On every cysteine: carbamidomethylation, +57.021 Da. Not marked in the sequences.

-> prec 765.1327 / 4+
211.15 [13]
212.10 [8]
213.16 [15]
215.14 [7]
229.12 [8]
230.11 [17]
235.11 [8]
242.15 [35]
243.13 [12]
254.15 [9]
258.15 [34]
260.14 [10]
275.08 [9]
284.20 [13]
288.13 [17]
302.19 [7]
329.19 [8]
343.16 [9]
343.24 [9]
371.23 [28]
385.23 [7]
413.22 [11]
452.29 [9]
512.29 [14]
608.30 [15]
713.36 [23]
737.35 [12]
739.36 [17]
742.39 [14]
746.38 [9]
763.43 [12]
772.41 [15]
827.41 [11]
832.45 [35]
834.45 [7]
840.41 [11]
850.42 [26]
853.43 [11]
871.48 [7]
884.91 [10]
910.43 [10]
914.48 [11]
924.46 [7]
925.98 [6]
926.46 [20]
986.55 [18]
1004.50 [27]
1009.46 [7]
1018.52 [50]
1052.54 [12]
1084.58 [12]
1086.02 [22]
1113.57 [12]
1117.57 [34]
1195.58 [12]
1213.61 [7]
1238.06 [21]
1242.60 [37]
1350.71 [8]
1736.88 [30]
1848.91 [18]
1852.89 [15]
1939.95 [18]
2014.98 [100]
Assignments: y18 (2014.98); b3 (258.15); y16 (1736.88); b4 (371.23); y20++ (1086.02); y23++ (1238.06); y17++ (926.46); internal-ASA (230.11); y4 (512.29); y6 (742.39); internal-VAL (284.20); y10 (1084.58); b5-H2O (452.29); a4 (343.24); internal-GCG (275.08); y12 (1350.71); internal-ASA-H2O (212.10); y11 (1213.61)
Top candidate: SVALVLSGCGVYDGTEVHEASAIMVHLSR, probability 90%
Mods: only the fixed ones
Formula: C131H213N37O43S2
Mass error: -1.4 ppm
Cleavages seen: 12 of 28
Measured neutral mass: 3056.502 Da

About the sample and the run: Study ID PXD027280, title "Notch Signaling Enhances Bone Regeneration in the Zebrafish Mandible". The biological source of the sample is Danio rerio. The sample: material: regenerating mandible tissue. enzyme=trypsin. Measured on Q Exactive HF. Charge deconvolution was applied to those fragments whose charge was readable.